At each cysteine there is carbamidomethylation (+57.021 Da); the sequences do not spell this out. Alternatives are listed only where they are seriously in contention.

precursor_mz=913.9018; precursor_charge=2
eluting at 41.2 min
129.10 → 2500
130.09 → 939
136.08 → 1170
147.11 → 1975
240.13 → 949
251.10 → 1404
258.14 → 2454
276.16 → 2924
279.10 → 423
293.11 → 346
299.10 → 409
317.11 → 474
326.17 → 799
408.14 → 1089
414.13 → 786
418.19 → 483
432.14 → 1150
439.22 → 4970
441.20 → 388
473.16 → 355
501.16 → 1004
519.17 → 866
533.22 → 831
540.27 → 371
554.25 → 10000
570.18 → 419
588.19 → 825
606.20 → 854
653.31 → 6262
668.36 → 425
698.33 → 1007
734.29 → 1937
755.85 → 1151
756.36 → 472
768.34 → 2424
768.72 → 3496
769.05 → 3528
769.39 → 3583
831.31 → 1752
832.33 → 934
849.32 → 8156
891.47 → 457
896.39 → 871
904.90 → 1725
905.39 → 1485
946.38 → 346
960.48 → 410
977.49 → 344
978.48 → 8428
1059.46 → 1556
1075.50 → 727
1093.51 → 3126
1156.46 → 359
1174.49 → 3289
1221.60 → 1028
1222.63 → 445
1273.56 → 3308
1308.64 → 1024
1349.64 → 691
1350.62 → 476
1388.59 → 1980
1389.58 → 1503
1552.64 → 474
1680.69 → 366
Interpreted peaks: 129.10 y1-H2O | 130.09 y1-NH3 | 136.08 immonium Y | 147.11 y1 | 251.10 int(N[Deamidated]Y-CO) | 258.14 y2-H2O | 276.16 y2 | 279.10 int(N[Deamidated]Y) | 293.11 int(YE) | 299.10 b4-H2O | 317.11 b4 | 326.17 int(DPI) | 408.14 int(N[Deamidated]YE) | 414.13 b5-H2O | 418.19 int(DSSK) | 432.14 b5 | 439.22 y3 | 441.20 int(DPID) | 501.16 b6-H2O | 519.17 b6 | 540.27 int(PIDVN[Deamidated]) | 554.25 y4 | 588.19 b7-H2O | 606.20 b7 | 653.31 y5 | 698.33 y12^2+ | 734.29 b8 | 755.85 y13^2+ | 768.34 y6 | 831.31 b9-H2O | 832.33 b16-NH3^2+ | 849.32 b9 | 904.90 precursor-H2O^2+ | 905.39 precursor-NH3^2+ | 946.38 b10 | 960.48 y8-H2O | 978.48 y8 | 1059.46 b11 | 1075.50 y9-H2O | 1093.51 y9 | 1156.46 b12-H2O | 1174.49 b12 | 1221.60 y10 | 1273.56 b13 | 1308.64 y11 | 1388.59 b14 | 1680.69 b16
Sequences that fit:
* GGSDDSSKDPIDVN[Deamidated]YEK [firm, 99%]
PTMs: deamidation on N14
Calculated monoisotopic mass: 1825.7854 Da
Bond coverage: 13 of 16
Taxon: Homo sapiens
Neutral mass: 1825.789 Da
Order not fixed by the main ion series: G1-D4

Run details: Biological source: Homo sapiens. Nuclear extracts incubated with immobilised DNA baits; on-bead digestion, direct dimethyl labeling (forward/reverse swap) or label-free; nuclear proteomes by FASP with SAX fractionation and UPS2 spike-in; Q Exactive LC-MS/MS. Experimental condition: method: label-free. The peptides come from proteins digested with trypsin. Method used for fragmentation: HCD.